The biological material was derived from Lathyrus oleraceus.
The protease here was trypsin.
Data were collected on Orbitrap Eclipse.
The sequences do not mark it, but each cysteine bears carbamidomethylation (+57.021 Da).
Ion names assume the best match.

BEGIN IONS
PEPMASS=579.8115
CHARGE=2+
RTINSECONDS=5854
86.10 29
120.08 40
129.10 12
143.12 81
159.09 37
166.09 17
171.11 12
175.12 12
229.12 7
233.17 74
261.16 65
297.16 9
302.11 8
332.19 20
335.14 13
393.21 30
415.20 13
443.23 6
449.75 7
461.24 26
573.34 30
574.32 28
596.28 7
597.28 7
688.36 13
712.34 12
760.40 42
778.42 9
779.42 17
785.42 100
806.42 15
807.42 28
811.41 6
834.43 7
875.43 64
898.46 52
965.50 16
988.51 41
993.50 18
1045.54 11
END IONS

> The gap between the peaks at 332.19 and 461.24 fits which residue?
Here the gap is 129.05, a match for glutamate (E) with its residue mass of 129.04.

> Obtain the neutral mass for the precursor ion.
First m/z − 1.00728, then × 2: 1157.608 Da.

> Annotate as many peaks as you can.
261.16 y2 +NK
332.19 y3 +A
461.24 y4 +E
574.32 y5 +L
760.40 y6 +W
875.43 y7 +D
988.51 y8 +L
171.11 b2 +GI
898.46 b8
129.10 y1-18
443.23 y4-18
143.12 a2
229.12 int LD
302.11 int DW
415.20 int LDW
86.10 immonium L/I
159.09 immonium W

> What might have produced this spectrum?
  GILDWLEANK 0.99

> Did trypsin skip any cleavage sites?
None were missed.

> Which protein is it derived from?
Uncharacterized protein (KIW84_065769, A0A9D4WI43, Pisum sativum), residues 119 to 128.

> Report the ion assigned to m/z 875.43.
The peak at m/z 875.43 belongs to y7, i.e. the last 7 residues (DWLEANK), charge 1+.

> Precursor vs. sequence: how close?
The theoretical value, m/z 579.8113, yields a relative error of +0.3 ppm.